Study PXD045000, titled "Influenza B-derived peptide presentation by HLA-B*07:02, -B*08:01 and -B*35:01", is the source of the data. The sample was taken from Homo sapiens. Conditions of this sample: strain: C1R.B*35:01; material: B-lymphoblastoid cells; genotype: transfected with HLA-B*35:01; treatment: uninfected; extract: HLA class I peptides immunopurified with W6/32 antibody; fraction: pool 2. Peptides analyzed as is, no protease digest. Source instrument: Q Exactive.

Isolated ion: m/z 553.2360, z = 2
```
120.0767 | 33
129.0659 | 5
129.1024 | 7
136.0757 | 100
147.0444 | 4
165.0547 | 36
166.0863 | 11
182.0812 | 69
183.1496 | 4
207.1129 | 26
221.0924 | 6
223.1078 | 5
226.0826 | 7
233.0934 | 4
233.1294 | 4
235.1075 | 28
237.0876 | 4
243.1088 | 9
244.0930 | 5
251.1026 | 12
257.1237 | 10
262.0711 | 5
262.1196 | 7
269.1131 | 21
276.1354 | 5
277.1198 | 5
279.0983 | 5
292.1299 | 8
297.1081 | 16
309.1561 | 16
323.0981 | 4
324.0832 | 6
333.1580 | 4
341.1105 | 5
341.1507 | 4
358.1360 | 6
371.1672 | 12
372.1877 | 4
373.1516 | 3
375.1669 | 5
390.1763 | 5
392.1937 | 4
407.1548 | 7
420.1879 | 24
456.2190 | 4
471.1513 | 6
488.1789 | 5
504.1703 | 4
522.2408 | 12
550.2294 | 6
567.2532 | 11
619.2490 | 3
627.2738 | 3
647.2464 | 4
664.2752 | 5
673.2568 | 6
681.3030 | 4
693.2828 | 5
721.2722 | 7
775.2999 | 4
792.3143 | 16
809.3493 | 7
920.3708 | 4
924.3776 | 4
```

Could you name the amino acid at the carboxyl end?
Tyrosine, i.e. Y.

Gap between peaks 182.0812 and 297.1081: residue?
The peaks are 115.0269 apart, matching aspartate (D) with residue mass 115.0269.

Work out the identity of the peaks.
182.08: y1 +Y
297.11: y2 +D
235.11: b2 +YA
292.13: b3 +G
420.19: b4 +Q
567.25: b5 +F
681.30: b6 +N
809.35: b7 +Q
924.38: b8 +D
279.10: y2-18
407.15: y3-18
550.23: b5-17
664.28: b6-17
207.11: a2
392.19: a4
129.07: AG internal
243.11: NQ internal
244.09: QD internal
257.12: AGQ internal
262.12: FN internal
276.14: QF internal
333.16: GQF internal
358.14: NQD internal
390.18: QFN internal
136.08: imm(Y)

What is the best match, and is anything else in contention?
1. YAGQFNQDY (very high)

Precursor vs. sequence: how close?
Calc. m/z 553.2329, error +5.6 ppm.